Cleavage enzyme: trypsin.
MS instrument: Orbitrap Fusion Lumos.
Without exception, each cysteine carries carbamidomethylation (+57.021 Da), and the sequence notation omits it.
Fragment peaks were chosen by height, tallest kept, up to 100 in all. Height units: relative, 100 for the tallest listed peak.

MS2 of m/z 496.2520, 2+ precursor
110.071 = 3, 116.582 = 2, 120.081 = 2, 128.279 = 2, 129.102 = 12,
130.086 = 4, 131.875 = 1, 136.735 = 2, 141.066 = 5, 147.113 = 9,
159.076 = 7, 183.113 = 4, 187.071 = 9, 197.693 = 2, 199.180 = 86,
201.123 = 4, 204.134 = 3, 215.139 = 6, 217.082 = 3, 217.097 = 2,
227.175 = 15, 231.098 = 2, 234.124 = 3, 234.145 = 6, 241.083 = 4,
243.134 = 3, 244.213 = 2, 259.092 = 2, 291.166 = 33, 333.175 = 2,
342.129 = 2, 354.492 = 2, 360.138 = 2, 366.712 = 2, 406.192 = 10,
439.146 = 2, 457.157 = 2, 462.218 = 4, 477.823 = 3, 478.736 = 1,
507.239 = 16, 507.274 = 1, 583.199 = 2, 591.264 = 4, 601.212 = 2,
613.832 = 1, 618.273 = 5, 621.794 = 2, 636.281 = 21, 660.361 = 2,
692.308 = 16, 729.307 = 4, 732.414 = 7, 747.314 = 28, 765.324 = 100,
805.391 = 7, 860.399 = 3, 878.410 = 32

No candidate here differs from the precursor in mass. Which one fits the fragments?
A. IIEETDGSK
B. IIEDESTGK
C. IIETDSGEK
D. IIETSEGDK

Option A. b and y ions matched: 9 for A, 6 for B, 6 for C and 5 for D.

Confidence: almost certain
Matched peaks:
- y7, 765.324
- a2, 199.180
- y3, 291.166
- y8, 878.410
- y7-H2O, 747.314
- y6, 636.281
- y5, 507.239
- b2, 227.175
- y1-H2O, 129.102
- y4, 406.192
- y1, 147.113
- int(IE-CO), 215.139
- y2, 234.145
- y6-H2O, 618.273
- y1-NH3, 130.086
- int(EE-H2O), 241.083
- int(TD), 217.082
- y8-H2O, 860.399
- int(IE), 243.134
- int(EET), 360.138
- int(EE), 259.092
- int(EET-H2O), 342.129
- int(ET), 231.098
Likely also present: GEITEEEGK [z=2] - b2 187.071, y2 204.134, y3 333.175, y4 462.218, y5 591.264, y6 692.308, y7 805.391